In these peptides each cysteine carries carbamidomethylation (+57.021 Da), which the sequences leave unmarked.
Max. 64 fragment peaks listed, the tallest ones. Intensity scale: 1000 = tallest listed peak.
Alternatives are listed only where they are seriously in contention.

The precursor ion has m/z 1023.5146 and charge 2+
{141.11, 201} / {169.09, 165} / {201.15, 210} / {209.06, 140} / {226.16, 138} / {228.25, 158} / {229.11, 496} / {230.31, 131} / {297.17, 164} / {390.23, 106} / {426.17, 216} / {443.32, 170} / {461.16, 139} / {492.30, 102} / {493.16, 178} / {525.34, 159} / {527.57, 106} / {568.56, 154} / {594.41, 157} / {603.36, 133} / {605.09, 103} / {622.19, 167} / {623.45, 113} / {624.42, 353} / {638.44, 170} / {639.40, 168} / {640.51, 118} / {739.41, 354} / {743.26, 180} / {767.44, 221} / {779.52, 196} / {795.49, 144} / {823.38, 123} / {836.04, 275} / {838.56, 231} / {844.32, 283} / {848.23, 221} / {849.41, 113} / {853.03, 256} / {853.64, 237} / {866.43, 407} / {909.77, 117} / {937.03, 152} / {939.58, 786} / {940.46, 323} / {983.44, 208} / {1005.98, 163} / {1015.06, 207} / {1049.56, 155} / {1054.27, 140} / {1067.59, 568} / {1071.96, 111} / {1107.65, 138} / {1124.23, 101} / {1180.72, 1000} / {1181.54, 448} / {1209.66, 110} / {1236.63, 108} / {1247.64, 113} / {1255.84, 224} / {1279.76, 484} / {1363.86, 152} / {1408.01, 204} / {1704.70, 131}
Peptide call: GVANPAEQVLQTVDYANTR (99%)
PTMs: none
Formula: C87H140N26O31
Calculated monoisotopic mass: 2045.0178 Da
Explained intensity: 48%
Bond coverage: 11 of 18
Neutral mass: 2045.015 Da
Residues the ladder does not order: G1-A3, P5-E7, Y15-A16, N17-R19
Peak assignments:
| m/z | ion |
|---|---|
| 390.23 | y3 |
| 624.42 | y5 |
| 739.41 | y6 |
| 838.56 | y7 |
| 939.58 | y8 |
| 1067.59 | y9 |
| 1180.72 | y10 |
| 1279.76 | y11 |
| 853.03 | y15++ |
| 228.25 | b3 |
| 639.40 | b7 |
| 767.44 | b8 |
| 866.43 | b9 |
| 1107.65 | b11 |
| 443.32 | y4-H2O |
| 1049.56 | y9-H2O |
| 525.34 | y9-H2O++ |
| 795.49 | y14-H2O++ |
| 492.30 | b6-H2O |
| 940.46 | y8 13C |
| 1181.54 | y10 13C |

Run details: Species: Methylorubrum extorquens PA1. Sample details: strain: PA1; material: bacterial cells. Digestion: trypsin. Fragmentation: HCD; instrument: Orbitrap Fusion. Fragment tolerance: 0.5 m/z.